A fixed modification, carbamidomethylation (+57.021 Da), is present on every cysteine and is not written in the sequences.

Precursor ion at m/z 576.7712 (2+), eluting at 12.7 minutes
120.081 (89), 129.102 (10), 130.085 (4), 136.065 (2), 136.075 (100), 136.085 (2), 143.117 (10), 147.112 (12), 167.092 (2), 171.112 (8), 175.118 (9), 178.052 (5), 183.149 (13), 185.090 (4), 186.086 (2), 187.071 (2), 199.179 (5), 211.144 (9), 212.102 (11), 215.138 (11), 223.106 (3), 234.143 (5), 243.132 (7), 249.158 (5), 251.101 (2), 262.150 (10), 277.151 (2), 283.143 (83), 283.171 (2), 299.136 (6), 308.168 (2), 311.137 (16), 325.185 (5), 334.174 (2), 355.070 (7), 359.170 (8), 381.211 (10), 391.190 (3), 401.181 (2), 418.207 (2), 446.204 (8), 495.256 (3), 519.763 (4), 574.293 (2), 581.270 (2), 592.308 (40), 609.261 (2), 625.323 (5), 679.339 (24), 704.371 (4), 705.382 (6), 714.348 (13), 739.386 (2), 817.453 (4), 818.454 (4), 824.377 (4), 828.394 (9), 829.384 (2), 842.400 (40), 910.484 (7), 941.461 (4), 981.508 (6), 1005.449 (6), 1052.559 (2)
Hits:
#1 FYYSPNFSK	very strong, 99%
Modified residues: none
Molecular formula: C57H73N11O15
Bonds covered: 7 of 8
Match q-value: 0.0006
Protein match: Enoyl-CoA hydratase/isomerase domain-containing protein (DDB_G0269756, Q55D79)
Protein positions: 81-89
Precursor neutral mass: 1151.528 Da
Assigned peaks: 136.075 = Y immonium; 120.081 = F immonium; 283.143 = a2; 592.308 = y5; 842.400 = y7; 679.339 = y6; 311.137 = b2; 147.112 = y1; 212.102 = internal PN; 381.211 = y3; 129.102 = y1-H2O; 359.170 = internal PNF; 446.204 = a3; 299.136 = internal SPN; 234.143 = y2; 130.085 = y1-NH3; 185.090 = internal SP; 223.106 = internal YS-CO; 495.256 = y4; 251.101 = internal YS; 574.293 = y5-H2O

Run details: The study's record names Dictyostelium discoideum and Salmonella enterica subsp. enterica serovar Typhimurium str. 14028S. Vacuole-enriched fractions run on NuPAGE 4-12% gel, each lane cut into 10 slices, reduced, alkylated, in-gel trypsin digestion, C18 desalting; nano-LC (EASY-nLC 1000, 15 cm C18, 30 min gradient) on Q Exactive Plus, DDA top-10 HCD. Sample conditions: fraction: gel slice 4. The protein sample was treated with trypsin for digestion. The data were collected using HCD fragmentation.